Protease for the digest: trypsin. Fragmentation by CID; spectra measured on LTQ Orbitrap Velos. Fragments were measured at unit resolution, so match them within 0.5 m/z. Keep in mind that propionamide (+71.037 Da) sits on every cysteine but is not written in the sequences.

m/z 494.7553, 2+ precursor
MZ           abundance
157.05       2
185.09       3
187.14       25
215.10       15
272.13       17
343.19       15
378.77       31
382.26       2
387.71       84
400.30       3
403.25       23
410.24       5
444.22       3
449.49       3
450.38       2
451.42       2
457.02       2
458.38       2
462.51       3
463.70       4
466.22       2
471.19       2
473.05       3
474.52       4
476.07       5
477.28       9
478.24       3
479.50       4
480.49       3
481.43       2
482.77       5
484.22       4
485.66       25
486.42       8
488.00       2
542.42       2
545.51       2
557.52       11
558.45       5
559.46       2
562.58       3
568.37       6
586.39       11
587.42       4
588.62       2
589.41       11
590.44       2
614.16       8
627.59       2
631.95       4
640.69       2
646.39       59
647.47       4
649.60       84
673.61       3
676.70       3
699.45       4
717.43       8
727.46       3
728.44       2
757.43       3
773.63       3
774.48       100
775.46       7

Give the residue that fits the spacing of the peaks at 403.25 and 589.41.
Subtraction gives 186.16, which matches the residue mass of tryptophan (W) (186.08).

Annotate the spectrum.
272.13 y(2) +PR
403.25 y(3) +M
589.41 y(4) +W
646.39 y(5) +G
774.48 y(6) +Q
387.71 y(6) 2+
215.10 b(2) +TI
343.19 b(3) +Q
400.30 b(4) +G
586.39 b(5) +W
717.43 b(6) +M
757.43 y(6)-NH3
382.26 b(4)-H2O
568.37 b(5)-H2O
699.45 b(6)-H2O
187.14 a(2)
485.66 p-H2O 2+
587.42 b(5) 13C
590.44 y(4) 13C
647.47 y(5) 13C
775.46 y(6) 13C

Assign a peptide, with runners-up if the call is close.
TIQGWMPR 0.99